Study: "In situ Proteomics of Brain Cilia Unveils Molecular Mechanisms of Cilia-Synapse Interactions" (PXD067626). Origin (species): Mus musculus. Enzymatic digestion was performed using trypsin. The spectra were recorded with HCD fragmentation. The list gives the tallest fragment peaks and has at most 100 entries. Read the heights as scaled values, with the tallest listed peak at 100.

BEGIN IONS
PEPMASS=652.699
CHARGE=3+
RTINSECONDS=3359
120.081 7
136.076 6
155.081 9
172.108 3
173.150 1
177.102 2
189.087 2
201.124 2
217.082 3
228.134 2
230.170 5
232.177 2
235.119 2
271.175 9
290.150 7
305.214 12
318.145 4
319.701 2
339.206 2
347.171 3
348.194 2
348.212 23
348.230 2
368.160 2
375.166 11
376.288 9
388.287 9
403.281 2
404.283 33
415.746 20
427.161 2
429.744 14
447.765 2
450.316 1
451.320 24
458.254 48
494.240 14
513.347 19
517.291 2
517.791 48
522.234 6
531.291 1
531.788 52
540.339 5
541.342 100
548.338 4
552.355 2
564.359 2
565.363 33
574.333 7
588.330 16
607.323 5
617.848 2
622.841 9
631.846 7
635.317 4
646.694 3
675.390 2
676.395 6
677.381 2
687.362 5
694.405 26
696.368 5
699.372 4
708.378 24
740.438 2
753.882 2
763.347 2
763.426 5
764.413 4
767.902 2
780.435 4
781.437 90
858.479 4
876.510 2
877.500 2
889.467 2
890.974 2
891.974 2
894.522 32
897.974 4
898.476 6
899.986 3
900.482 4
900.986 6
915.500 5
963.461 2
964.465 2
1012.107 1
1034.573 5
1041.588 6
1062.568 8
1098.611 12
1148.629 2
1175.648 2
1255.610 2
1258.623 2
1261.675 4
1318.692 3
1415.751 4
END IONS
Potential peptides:
1) (tmtpro)-VHPGYGFLSENK(tmtpro)	99%
Mods: a TMTpro tag on the N-terminus and a TMTpro tag on K12
Elemental formula: C78[13C]14H140N18[15N]4O24
Theoretical neutral mass: 1955.0762 Da
Matched intensity: 79%
Bonds covered: 11 of 11
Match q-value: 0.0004
Protein: Propionyl-CoA carboxylase alpha chain, mitochondrial (Pcca, Q91ZA3)
Position in protein: 135-146
Taxon: Mus musculus
Interpreted peaks: F immonium at 120.08 | Y immonium at 136.08 | internal PG at 155.08 | internal SE-CO at 189.09 | internal LS at 201.12 | internal SE at 217.08 | internal HP at 235.12 | b(2)(2+) at 271.18 | tag ion at 305.21 | internal PGY at 318.15 | b(3)(2+) at 319.70 | b(4)-H2O(2+) at 339.21 | internal FLS at 348.19 | b(4)(2+) at 348.21 | internal YGF at 368.16 | internal PGYG at 375.17 | a(1) at 376.29 | b(1) at 404.28 | b(5)(2+) at 429.74 | y(5)(2+) at 447.77 | y(1) at 451.32 | b(6)(2+) at 458.25 | a(2) at 513.35 | internal PGYGF at 522.23 | b(7)(2+) at 531.79 | b(2) at 541.34 | y(2)-NH3 at 548.34 | y(2) at 565.36 | b(8)(2+) at 588.33 | b(9)-H2O(2+) at 622.84 | b(9)(2+) at 631.85 | internal PGYGFL at 635.32 | p-H2O(3+) at 646.69 | y(3)-H2O at 676.40 | y(3)-NH3 at 677.38 | b(10)-H2O(2+) at 687.36 | y(3) at 694.41 | b(10)(2+) at 696.37 | y(10)-H2O(2+) at 699.37 | y(10)(2+) at 708.38 | y(4)-H2O at 763.43 | y(4)-NH3 at 764.41 | y(11)-H2O(2+) at 767.90 | y(4) at 781.44 | b(5) at 858.48 | y(5)-H2O at 876.51 | y(5)-NH3 at 877.50 | y(5) at 894.52 | b(6) at 915.50 | a(7) at 1034.57 | y(6) at 1041.59 | b(7) at 1062.57 | y(7) at 1098.61 | b(8) at 1175.65 | y(8) at 1261.68 | y(9) at 1318.69 | y(10) at 1415.75